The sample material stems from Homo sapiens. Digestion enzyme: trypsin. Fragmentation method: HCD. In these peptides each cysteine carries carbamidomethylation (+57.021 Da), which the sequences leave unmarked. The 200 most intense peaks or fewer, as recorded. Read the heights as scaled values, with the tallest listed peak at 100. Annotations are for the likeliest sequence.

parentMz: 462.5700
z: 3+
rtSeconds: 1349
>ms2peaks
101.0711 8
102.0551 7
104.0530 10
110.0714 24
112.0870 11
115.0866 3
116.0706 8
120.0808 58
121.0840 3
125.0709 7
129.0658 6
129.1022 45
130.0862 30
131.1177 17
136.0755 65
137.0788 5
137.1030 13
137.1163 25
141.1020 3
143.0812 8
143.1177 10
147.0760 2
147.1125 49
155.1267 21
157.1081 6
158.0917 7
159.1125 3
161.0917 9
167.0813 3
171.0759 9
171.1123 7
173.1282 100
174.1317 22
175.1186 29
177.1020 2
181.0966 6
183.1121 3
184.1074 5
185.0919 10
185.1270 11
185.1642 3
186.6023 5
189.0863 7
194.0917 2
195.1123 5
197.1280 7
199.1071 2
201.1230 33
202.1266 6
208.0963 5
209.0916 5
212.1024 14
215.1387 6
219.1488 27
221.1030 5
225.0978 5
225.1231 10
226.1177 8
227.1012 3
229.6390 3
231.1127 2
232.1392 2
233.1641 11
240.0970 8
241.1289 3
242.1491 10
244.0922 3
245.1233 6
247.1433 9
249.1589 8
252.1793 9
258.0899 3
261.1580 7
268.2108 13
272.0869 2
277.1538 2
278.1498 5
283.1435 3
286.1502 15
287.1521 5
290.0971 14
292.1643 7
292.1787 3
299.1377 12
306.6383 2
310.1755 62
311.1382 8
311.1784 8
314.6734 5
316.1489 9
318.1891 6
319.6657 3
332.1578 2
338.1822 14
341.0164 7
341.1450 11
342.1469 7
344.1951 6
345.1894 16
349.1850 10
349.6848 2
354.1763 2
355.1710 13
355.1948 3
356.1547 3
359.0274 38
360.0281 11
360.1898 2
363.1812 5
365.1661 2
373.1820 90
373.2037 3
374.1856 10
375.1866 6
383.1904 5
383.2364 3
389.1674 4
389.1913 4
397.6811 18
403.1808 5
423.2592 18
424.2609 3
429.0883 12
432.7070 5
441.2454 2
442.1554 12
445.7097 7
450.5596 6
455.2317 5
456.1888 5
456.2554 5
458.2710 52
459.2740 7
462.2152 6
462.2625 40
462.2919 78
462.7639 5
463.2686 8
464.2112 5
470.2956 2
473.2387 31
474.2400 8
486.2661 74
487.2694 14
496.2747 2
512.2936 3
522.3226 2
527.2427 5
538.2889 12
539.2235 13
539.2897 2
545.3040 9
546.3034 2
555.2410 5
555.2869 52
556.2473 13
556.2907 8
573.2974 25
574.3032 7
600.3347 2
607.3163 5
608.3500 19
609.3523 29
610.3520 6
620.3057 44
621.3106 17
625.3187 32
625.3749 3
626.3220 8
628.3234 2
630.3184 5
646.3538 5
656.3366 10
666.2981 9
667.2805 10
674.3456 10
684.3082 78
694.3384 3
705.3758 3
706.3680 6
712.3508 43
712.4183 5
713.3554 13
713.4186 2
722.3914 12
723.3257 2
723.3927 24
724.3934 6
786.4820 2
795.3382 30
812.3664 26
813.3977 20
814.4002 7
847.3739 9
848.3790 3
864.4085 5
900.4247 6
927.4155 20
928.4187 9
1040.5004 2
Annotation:
147.1125,y1 +K
310.1755,y2 +Y
423.2592,y3 +L
538.2889,y4 +D
625.3187,y5 +S
712.3508,y6 +S
813.3977,y7 +T
900.4247,y8 +S
286.1502,b2 +RE
373.1820,b3 +S
486.2661,b4 +L
573.2974,b5 +S
674.3456,b6 +T
129.1022,y1-H2O
130.0862,y1-NH3
292.1643,y2-H2O
147.0760,y2-NH3++
694.3384,y6-H2O
355.1710,b3-H2O
356.1547,b3-NH3
555.2869,b5-H2O
278.1498,b5-H2O++
656.3366,b6-H2O
345.1894,a3
458.2710,a4
545.3040,a5
646.3538,a6
272.0869,int(SSD-H2O)
290.0971,int(SSD)
316.1489,int(SDL)
403.1808,int(SSDL)
102.0551,immonium E
112.0870,immonium R-NH3
136.0755,immonium Y
137.0788,immonium Y M+1
287.1521,b2 M+1
311.1784,y2 M+1
374.1856,b3 M+1
375.1866,b3 M+2
424.2609,y3 M+1
459.2740,a4 M+1
487.2694,b4 M+1
539.2897,y4 M+1
546.3034,a5 M+1
556.2907,b5-H2O M+1
574.3032,b5 M+1
626.3220,y5 M+1
713.3554,y6 M+1
814.4002,y7 M+1
Ranking:
* RESLSTSSDLYK | probable
Modifications: none; Precursor mass error: +3.4 ppm; Bond coverage: 10 of 11; From protein: Pumilio homolog 2 (PUM2, Q8TB72); Protein positions: 585-596; Observed mass: 1384.688 Da; Order not fixed by the main ion series: R1-E2